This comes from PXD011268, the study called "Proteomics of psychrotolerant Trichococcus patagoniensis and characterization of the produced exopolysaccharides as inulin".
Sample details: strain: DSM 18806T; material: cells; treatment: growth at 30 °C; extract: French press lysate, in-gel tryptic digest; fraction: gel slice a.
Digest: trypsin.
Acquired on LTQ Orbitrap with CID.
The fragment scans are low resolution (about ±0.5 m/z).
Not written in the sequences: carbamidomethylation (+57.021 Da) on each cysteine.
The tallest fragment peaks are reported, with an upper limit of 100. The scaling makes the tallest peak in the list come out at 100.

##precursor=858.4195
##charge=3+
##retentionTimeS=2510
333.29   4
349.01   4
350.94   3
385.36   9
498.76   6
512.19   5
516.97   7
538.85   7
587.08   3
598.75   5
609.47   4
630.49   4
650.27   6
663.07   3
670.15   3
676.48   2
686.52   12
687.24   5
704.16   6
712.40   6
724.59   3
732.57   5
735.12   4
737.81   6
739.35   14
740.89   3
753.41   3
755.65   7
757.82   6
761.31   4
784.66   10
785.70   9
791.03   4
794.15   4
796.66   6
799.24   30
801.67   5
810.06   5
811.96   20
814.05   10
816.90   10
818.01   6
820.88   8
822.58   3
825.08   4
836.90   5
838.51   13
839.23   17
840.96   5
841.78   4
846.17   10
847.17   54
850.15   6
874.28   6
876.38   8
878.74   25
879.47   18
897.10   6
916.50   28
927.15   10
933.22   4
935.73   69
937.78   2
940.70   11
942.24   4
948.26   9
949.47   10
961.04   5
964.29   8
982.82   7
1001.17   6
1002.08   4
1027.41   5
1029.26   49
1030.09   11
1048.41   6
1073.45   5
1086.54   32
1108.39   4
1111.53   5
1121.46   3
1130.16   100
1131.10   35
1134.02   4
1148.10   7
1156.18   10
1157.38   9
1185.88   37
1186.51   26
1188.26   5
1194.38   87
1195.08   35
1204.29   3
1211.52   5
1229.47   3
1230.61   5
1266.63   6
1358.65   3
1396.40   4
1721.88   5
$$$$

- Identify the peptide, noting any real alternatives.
  - GQESNGMICSLAELGYSESVVSKK [99%]

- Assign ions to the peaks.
  b7-NH3 (687.24) | b7 (704.16) | y14²⁺ (755.65) | y15²⁺ (799.24) | b16-H2O²⁺ (847.17) | y16²⁺ (878.74) | y17²⁺ (935.73) | a9 (949.47) | y18²⁺ (1001.17) | y19²⁺ (1029.26) | y20²⁺ (1086.54) | y21²⁺ (1130.16) | y22²⁺ (1194.38)

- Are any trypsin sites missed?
  Cleavage was missed after K23, for a total of 1.